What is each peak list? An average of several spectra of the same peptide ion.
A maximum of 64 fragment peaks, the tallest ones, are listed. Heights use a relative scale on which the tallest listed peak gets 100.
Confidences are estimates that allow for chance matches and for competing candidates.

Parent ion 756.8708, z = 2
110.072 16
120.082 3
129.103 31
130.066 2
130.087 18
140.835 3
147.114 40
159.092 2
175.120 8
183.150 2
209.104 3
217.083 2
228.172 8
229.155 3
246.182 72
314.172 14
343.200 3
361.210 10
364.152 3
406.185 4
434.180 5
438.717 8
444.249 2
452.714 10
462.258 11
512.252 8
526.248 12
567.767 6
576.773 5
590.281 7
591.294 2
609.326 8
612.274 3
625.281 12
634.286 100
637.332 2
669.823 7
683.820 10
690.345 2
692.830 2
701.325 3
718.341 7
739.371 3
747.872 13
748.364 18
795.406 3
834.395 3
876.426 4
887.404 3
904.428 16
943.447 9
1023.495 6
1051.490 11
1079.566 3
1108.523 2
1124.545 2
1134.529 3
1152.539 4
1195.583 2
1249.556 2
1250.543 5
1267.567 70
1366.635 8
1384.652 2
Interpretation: Q[Gln->pyro-Glu]QGHRQWFTDVK
Match probability: 99%
Modifications: cyclisation to pyroglutamate on Q1 | Monoisotopic mass: 1511.7270 Da | Backbone bonds with an ion: 9 of 11
Labelled peaks:
110.072 16 H immonium
120.082 3 F immonium
129.103 31 y1-H2O
130.066 2 none
130.087 18 y1-NH3
140.835 3 none
147.114 40 y1
159.092 2 W immonium
175.120 8 none
183.150 2 none
209.104 3 none
217.083 2 internal TD
228.172 8 y2-H2O
229.155 3 y2-NH3
246.182 72 y2
314.172 14 none
343.200 3 y3-H2O
361.210 10 y3
364.152 3 internal FTD
406.185 4 a4
434.180 5 b4
438.717 8 none
444.249 2 y4-H2O
452.714 10 b7++
462.258 11 y4
512.252 8 none
526.248 12 b8++
567.767 6 b9-H2O++
576.773 5 b9++
590.281 7 b5
591.294 2 b5 13C
609.326 8 y5
612.274 3 none
625.281 12 b10-H2O++
634.286 100 b10++
637.332 2 y10++
669.823 7 none
683.820 10 b11++
690.345 2 a6
692.830 2 none
701.325 3 none
718.341 7 b6
739.371 3 none
747.872 13 precursor-H2O++
748.364 18 precursor-NH3++
795.406 3 y6
834.395 3 none
876.426 4 a7
887.404 3 none
904.428 16 b7
943.447 9 none
1023.495 6 a8
1051.490 11 b8
1079.566 3 y8
1108.523 2 none
1124.545 2 a9
1134.529 3 b9-H2O
1152.539 4 b9
1195.583 2 none
1249.556 2 b10-H2O
1250.543 5 b10-NH3
1267.567 70 b10
1366.635 8 b11
1384.652 2 none

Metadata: The biological source of the sample is Escherichia coli. Fragmentation by HCD.